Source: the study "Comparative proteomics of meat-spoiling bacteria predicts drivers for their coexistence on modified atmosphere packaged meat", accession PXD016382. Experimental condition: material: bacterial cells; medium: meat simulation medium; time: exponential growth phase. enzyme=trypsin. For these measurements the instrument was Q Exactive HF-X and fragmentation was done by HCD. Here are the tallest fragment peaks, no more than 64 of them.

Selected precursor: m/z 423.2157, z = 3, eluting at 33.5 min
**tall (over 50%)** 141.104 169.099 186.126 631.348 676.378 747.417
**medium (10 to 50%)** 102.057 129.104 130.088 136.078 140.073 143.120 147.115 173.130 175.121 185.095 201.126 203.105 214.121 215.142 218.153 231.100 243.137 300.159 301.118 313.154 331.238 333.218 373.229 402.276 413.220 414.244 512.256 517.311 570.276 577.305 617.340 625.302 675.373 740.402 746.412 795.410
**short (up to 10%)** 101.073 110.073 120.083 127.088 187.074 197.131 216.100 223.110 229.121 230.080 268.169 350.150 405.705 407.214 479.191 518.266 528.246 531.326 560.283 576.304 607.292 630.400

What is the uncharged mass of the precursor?
1266.625 Da = 3 × (m/z − 1.00728).

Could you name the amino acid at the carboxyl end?
K = lysine.

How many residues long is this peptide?
The peptide has 11 residues.

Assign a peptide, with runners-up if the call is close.
1. TELEGLPDHEK (prob. 0.99)

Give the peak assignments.
* 102.057 = Imm-E
* 110.073 = Imm-H
* 129.104 = y1-H2O
* 130.088 = y1-NH3
* 147.115 = y1
* 203.105 = a2
* 231.100 = b2
* 268.169 = int. GLP
* 300.159 = int. LEG
* 313.154 = y5²⁺
* 350.150 = int. PDH
* 413.220 = y3
* 479.191 = int. PDHE
* 528.246 = y4
* 607.292 = y5-H2O
* 625.302 = y5
* 795.410 = y7

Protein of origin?
Diacylglycerol kinase (C122C_0612, A0ABP2B552, Leuconostoc gasicomitatum), residues 9 to 19 (other genes whose proteins hold it: 1).

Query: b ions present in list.
b2.

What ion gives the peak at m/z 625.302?
m/z 625.302 is due to y5, that is, the last 5 residues (PDHEK), charge 1+.